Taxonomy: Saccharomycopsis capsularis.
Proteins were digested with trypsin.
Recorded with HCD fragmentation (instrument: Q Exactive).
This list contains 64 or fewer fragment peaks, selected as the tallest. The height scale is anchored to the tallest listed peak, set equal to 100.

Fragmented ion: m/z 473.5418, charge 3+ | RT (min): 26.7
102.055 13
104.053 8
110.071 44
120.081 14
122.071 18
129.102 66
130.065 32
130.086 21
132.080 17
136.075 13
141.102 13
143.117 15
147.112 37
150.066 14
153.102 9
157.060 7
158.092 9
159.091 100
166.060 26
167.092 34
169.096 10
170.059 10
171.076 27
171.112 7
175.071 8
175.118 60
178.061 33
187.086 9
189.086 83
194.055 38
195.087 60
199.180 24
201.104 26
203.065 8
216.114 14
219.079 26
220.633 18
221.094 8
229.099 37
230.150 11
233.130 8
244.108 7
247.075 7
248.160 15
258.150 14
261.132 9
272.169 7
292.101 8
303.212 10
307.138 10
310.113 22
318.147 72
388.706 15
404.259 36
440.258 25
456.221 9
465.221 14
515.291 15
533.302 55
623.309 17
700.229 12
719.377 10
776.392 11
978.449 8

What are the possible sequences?
GHDMSDGWETKR
Probability: 99%

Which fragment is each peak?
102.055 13 immonium E
104.053 8 immonium M
110.071 44 immonium H
120.081 14 unknown
122.071 18 unknown
129.102 66 unknown
130.065 32 unknown
130.086 21 unknown
132.080 17 unknown
136.075 13 unknown
141.102 13 unknown
143.117 15 unknown
147.112 37 unknown
150.066 14 unknown
153.102 9 unknown
157.060 7 unknown
158.092 9 y1-NH3
159.091 100 immonium W
166.060 26 unknown
167.092 34 a2
169.096 10 unknown
170.059 10 unknown
171.076 27 unknown
171.112 7 unknown
175.071 8 unknown
175.118 60 y1
178.061 33 unknown
187.086 9 unknown
189.086 83 unknown
194.055 38 unknown
195.087 60 b2
199.180 24 unknown
201.104 26 unknown
203.065 8 unknown
216.114 14 unknown
219.079 26 unknown
220.633 18 unknown
221.094 8 unknown
229.099 37 unknown
230.150 11 unknown
233.130 8 unknown
244.108 7 unknown
247.075 7 unknown
248.160 15 unknown
258.150 14 y4-H2O^2
261.132 9 unknown
272.169 7 unknown
292.101 8 b3-H2O
303.212 10 y2
307.138 10 unknown
310.113 22 b3
318.147 72 unknown
388.706 15 y6^2
404.259 36 y3
440.258 25 unknown
456.221 9 unknown
465.221 14 unknown
515.291 15 y4-H2O
533.302 55 y4
623.309 17 unknown
700.229 12 b7
719.377 10 y5
776.392 11 y6
978.449 8 y8